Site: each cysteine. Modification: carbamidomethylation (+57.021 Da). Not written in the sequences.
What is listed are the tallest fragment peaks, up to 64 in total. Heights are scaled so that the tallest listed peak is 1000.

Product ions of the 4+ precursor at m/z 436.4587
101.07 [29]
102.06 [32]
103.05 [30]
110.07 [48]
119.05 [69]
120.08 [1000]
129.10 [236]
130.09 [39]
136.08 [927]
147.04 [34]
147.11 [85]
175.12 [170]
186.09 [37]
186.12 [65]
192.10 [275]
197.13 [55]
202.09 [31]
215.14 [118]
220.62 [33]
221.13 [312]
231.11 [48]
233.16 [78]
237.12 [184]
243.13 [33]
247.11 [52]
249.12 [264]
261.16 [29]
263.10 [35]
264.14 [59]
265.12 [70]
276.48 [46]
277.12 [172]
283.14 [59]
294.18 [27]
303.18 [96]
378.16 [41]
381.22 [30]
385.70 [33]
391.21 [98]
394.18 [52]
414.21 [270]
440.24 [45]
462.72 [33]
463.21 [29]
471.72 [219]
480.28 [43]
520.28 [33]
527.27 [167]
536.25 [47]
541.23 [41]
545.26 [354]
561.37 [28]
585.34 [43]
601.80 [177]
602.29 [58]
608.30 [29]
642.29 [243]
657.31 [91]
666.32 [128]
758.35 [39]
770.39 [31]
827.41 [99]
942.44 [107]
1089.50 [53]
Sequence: YTFEIFDGKDSHQR
Certainty: 0.99
Competing matches: -
Molecular formula: C78H111N21O25 | Monoisotopic mass: 1741.8060 Da | Precursor error: -0.2 ppm | Bonds covered: 12 of 13 | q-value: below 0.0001 | Taxon: Mus musculus | Neutral mass: 1741.806 Da | Residues the ladder does not order: Y1-T2
Assigned peaks: 101.07 immonium Q | 102.06 immonium E | 110.07 immonium H | 120.08 immonium F | 136.08 immonium Y | 175.12 y1 | 186.12 internal GK | 215.14 internal EI-CO | 220.62 y3++ | 221.13 internal TF-CO | 231.11 internal TF-H2O | 233.16 internal IF-CO | 237.12 a2 | 243.13 internal EI | 247.11 b2-H2O | 249.12 internal TF | 261.16 internal IF | 263.10 internal FD | 264.14 y4++ | 265.12 b2 | 276.48 y7+++ | 277.12 internal FE | 303.18 y2 | 378.16 internal TFE | 385.70 y6++ | 394.18 b3-H2O | 414.21 y7++ | 440.24 y3 | 462.72 y8-H2O++ | 463.21 y8-NH3++ | 471.72 y8++ | 527.27 y4 | 536.25 y9-H2O++ | 541.23 b4 | 545.26 y9++ | 601.80 y10++ | 642.29 y5 | 657.31 y11-H2O++ | 666.32 y11++ | 770.39 y6 | 827.41 y7 | 942.44 y8 | 1089.50 y9

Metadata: The specimen is from Mus musculus. The digesting enzyme was trypsin.